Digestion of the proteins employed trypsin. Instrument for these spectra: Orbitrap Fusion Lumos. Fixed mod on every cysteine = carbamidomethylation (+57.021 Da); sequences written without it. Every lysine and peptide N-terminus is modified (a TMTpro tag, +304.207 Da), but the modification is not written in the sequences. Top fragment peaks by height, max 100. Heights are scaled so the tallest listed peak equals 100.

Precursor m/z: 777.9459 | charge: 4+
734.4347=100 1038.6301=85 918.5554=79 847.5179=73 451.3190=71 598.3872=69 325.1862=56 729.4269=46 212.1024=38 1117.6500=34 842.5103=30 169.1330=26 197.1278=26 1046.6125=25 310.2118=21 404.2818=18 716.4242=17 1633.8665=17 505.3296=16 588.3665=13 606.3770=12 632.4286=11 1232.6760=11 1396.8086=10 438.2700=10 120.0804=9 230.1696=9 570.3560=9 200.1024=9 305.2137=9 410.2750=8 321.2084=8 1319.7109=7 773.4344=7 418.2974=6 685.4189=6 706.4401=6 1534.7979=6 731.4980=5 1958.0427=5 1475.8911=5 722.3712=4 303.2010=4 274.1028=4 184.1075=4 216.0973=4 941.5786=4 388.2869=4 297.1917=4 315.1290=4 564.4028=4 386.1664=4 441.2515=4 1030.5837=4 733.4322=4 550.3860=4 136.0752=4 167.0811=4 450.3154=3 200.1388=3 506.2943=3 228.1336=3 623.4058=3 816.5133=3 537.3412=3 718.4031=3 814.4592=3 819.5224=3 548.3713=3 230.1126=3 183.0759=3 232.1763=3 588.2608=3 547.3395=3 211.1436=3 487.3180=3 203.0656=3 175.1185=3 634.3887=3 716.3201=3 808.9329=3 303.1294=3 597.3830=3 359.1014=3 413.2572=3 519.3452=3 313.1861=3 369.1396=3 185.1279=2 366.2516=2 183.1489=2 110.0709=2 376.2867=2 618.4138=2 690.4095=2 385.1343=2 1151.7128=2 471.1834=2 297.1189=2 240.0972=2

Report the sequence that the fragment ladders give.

Charge 4+ and m/z 777.9459 put the neutral mass of the precursor at 3107.754 Da.

y series | from C-terminus | start H2O + H+ (19.018):
y1 451.3190: +432.3012 = K(+304.21)
y2 598.3872: +147.0682 = F
y3 729.4269: +131.0397 = M
y4 842.5103: +113.0834 = L/I
y5 941.5786: +99.0683 = V
y6 1038.6301: +97.0515 = P
y7 1151.7128: +113.0827 = L/I
y(n) 1475.8911: +324.1783 = a gap (residues unknown)
Last y -> MH+ (whole peptide): 1632.87 = a gap (residues unknown)

Series: b; read from: N-terminus; start: a proton (1.007):
b1 404.2818: +403.2745 = V with the terminal +304.21
b2 505.3296: +101.0478 = T
b3 606.3770: +101.0474 = T
b4 734.4347: +128.0577 = Q
b5 847.5179: +113.0832 = L/I
b6 918.5554: +71.0375 = A
b7 1046.6125: +128.0571 = Q
b8 1117.6500: +71.0375 = A
b9 1232.6760: +115.0260 = D
b10 1319.7109: +87.0349 = S
b12 1534.7979: +215.0870 = a gap that could be N + T, or Q + S
b13 1633.8665: +99.0686 = V
b(n) 1958.0427: +324.1762 = a gap (residues unknown)

Partial sequence: VTTQLAQADS{215.0870}V{324.1762}LPVLMFK. Leu and Ile weigh the same, so both are written L.

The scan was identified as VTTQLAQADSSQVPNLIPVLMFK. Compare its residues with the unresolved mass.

215.0870: SQ, 215.091 by calculation
324.1762: PNL, 324.180 by calculation
Whole peptide: calculated 3107.755 Da, measured 3107.754.

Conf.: firm, 99%
Annotation:
120.0804 Imm-F
169.1330 internal VP-CO
183.1489 internal IP-CO
184.1075 internal PN-CO
185.1279 internal LA
197.1278 internal VP
200.1024 internal AQ
200.1388 internal QV-CO
203.0656 internal DS
211.1436 internal IP
212.1024 internal PN
216.0973 internal SQ
228.1336 internal QV
230.1126 internal TQ
274.1028 internal ADS
303.1294 internal SSQ
305.2137 cleaved tag
310.2118 internal IPV
313.1861 internal QLA
315.1290 internal QAD
325.1862 internal QVP
376.2867 a1
386.1664 internal AQAD
404.2818 b1
438.2700 internal PNLI
441.2515 internal PVLM
451.3190 y1
487.3180 b2-H2O
505.3296 b2
588.3665 b3-H2O
598.3872 y2
606.3770 b3
634.3887 internal PNLIPV
706.4401 a4
716.4242 b4-H2O
729.4269 y3
734.4347 b4
773.4344 prec-H2O++++
819.5224 a5
842.5103 y4
847.5179 b5
918.5554 b6
941.5786 y5
1038.6301 y6
1046.6125 b7
1117.6500 b8
1151.7128 y7
1232.6760 b9
1319.7109 b10
1475.8911 y10
1534.7979 b12
1633.8665 b13
1958.0427 b16